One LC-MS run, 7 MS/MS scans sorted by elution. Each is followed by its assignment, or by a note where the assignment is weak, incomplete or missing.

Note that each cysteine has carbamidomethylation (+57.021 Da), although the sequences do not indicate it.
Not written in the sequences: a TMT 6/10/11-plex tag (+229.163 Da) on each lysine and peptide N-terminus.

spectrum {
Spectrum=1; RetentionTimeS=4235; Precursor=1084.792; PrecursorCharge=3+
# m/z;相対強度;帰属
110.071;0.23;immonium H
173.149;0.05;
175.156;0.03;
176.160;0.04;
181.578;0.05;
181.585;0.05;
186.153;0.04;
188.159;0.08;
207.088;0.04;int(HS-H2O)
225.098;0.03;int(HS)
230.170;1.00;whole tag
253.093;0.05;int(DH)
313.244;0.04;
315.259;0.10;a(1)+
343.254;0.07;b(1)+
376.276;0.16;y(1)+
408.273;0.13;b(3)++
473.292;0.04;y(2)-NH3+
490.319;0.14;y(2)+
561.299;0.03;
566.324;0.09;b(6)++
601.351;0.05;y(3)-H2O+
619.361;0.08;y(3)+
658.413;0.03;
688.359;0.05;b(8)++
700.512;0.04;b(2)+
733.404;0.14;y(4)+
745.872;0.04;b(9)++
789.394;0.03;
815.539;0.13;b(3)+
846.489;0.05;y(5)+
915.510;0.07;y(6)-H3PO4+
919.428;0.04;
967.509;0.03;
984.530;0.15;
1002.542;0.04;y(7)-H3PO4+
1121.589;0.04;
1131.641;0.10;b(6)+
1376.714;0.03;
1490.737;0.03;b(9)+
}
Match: IKDSNDEDDS(ph)Y(ph)DHSS(ph)INENK, probability 45%; IKDSNDEDDS(ph)YDHS(ph)S(ph)INENK, probability 40%; IKDSNDEDDSY(ph)DHS(ph)S(ph)INENK, probability 10%
The site of the modification is ambiguous.
Measured neutral mass: 3251.354 Da

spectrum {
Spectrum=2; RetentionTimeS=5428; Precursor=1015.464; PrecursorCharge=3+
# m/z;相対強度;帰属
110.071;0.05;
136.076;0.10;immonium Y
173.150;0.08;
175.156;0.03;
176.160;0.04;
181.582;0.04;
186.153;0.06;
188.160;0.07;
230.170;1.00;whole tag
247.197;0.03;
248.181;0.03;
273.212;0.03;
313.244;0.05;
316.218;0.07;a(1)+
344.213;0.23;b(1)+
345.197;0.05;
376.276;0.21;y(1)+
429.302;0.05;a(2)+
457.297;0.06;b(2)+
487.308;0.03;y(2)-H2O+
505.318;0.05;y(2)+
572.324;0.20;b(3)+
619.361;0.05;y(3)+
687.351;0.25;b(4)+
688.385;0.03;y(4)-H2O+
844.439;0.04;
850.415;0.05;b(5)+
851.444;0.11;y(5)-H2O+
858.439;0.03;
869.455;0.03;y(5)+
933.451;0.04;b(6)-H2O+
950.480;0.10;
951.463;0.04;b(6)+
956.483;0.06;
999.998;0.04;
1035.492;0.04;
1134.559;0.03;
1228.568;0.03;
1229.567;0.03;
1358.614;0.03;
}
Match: NLDN(deam)YTY(ph)NEKVS(ph)DYSNEK, probability 90%
Modifications: deamidation on N4, phosphorylation on Y7 and phosphorylation on S12; Chemical formula: C118[13C]12H199N26[15N]3O50P2; Measured neutral mass: 3043.370 Da

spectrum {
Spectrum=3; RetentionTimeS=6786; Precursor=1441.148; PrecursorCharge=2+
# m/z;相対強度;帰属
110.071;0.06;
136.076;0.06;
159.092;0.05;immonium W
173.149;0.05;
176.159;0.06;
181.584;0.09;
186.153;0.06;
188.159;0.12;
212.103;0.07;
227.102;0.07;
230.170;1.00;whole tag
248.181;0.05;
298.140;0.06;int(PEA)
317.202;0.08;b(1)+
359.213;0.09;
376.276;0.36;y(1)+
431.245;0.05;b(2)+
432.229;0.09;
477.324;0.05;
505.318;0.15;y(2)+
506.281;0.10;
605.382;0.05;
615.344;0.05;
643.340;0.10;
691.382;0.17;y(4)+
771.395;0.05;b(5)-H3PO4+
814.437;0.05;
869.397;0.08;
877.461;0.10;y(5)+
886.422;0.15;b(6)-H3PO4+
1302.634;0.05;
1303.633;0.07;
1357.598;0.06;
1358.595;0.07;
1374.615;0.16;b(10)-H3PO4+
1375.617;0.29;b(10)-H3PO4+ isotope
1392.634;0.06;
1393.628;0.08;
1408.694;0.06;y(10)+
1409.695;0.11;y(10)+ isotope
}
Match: SNS(ph)RN(deam)DEMLDPEASFWGEEK via the M+1 peak, probability 55%; SN(deam)S(ph)RNDEMLDPEASFWGEEK via the M+1 peak, probability 30%
Measured neutral mass: 2880.281 Da (M+1 peak)

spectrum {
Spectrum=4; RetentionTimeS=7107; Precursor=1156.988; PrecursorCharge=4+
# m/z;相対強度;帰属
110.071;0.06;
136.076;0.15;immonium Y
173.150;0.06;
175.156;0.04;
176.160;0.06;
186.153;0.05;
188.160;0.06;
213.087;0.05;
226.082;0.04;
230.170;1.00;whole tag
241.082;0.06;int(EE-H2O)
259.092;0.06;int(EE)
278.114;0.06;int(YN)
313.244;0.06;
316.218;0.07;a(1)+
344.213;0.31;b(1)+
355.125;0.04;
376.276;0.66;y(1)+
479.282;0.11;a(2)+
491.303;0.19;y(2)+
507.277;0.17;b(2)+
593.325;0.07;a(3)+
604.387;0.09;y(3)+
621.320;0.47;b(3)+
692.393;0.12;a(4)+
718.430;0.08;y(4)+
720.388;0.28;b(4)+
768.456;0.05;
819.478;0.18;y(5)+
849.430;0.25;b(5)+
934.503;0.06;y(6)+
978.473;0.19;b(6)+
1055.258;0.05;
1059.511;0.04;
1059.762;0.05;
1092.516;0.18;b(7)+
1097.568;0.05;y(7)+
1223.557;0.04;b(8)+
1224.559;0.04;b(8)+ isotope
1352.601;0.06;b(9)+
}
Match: NYNVEENMEYDS(ph)LNNFS(ph)RKS(ph)NS(ph)NYDTNIDK, probability 30%; NYNVEENMEY(ph)DS(ph)LNNFS(ph)RKS(ph)NSNYDTNIDK, probability 15%; NYNVEENMEY(ph)DS(ph)LNNFSRKS(ph)NS(ph)NYDTNIDK, probability 15%; NYNVEENMEY(ph)DS(ph)LNNFS(ph)RKSNS(ph)NYDTNIDK, probability 15%
The site of the modification is ambiguous.
Measured neutral mass: 4623.923 Da

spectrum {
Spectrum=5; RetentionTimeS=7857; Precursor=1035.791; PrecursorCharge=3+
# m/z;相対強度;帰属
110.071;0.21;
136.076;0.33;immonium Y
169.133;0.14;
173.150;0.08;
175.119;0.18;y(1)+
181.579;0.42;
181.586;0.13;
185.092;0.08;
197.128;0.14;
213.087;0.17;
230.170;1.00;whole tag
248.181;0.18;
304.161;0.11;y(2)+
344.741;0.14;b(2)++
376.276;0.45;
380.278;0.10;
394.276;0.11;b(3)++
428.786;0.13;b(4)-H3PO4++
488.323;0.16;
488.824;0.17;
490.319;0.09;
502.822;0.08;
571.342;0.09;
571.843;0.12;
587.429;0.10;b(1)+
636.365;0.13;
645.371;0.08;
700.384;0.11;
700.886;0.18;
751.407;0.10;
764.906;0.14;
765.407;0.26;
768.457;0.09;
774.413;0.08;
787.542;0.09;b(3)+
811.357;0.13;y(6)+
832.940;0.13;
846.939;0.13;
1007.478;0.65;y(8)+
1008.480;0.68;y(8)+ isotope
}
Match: KTVS(ph)FSS(ph)EEEY(ph)IPVYQSEER, probability 35%; KTVS(ph)FS(ph)SEEEY(ph)IPVYQSEER, probability 25%; KTVS(ph)FS(ph)S(ph)EEEYIPVYQSEER, probability 25%
The site of the modification is ambiguous.
Measured neutral mass: 3104.351 Da

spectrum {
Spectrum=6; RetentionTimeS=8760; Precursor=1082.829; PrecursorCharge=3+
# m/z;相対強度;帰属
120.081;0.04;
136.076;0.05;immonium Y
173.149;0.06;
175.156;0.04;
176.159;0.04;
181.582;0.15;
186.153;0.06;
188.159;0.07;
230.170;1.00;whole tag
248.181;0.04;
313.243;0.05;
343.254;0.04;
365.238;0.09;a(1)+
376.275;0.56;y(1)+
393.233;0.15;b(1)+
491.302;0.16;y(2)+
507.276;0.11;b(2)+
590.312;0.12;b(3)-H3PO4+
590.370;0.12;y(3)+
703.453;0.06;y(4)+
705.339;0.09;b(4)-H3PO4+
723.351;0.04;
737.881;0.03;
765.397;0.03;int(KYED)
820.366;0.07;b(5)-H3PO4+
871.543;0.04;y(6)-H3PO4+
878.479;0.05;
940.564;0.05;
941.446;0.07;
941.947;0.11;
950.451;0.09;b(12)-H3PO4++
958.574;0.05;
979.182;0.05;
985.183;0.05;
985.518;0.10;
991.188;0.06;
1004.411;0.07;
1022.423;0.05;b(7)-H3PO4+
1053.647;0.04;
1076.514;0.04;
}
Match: YNT(ph)DDSDIKYEDIS(ph)S(ph)VIVDK, probability 35%; YNT(ph)DDSDIKY(ph)EDISS(ph)VIVDK, probability 25%; YNTDDS(ph)DIKYEDIS(ph)S(ph)VIVDK, probability 15%; YNTDDS(ph)DIKY(ph)EDISS(ph)VIVDK, probability 10%
The site of the modification is ambiguous.
Measured neutral mass: 3245.465 Da

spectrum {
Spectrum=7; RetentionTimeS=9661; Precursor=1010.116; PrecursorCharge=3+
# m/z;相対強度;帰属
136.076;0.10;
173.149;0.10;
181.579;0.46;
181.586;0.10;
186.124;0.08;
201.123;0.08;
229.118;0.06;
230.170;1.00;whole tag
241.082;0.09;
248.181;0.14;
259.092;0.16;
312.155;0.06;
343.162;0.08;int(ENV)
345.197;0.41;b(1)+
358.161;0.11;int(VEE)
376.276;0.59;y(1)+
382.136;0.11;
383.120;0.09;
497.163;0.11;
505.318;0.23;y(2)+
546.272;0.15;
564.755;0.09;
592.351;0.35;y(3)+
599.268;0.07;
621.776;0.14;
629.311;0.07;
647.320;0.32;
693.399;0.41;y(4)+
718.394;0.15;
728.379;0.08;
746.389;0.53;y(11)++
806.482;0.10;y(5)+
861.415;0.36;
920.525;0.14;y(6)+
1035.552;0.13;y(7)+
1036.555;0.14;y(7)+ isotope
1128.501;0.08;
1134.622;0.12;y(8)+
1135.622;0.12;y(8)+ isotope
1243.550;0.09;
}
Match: N(deam)S(ph)NT(ph)VDSSENVEEVVDNLTSEK, probability 70%; NS(ph)NT(ph)VDSSEN(deam)VEEVVDNLTSEK, probability 5%; NSNTVDS(ph)S(ph)ENVEEVVDNLTSEK via the M+1 peak, probability 5%
Measured neutral mass: 3027.326 Da

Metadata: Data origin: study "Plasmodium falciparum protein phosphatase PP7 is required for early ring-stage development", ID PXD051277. Organism(s): Plasmodium falciparum 3D7. Saponin-lysed schizont pellets, urea lysis, LysC/trypsin digestion, TMT10plex labelling and pooling, SMOAC (TiO2 then Fe-NTA) phosphopeptide enrichment, basic reversed-phase fractionation; Orbitrap Eclipse with HCD MS2 or SPS-MS3 acquisition. Sample conditions: strain: 3D7 DiCre PP7-HA:loxP; material: schizonts (saponin-lysed parasite pellet); medium: RPMI 1640 with Albumax II in human erythrocytes; extract: SMOAC phosphopeptide enrichment, basic reversed-phase fractionation; tmt channels: vehicle (DMSO) vs rapamycin-induced PP7 disruption, 5 each; fraction: fraction 4. Proteolytic enzyme: trypsin. Instrument: Orbitrap Eclipse (fragmentation by HCD).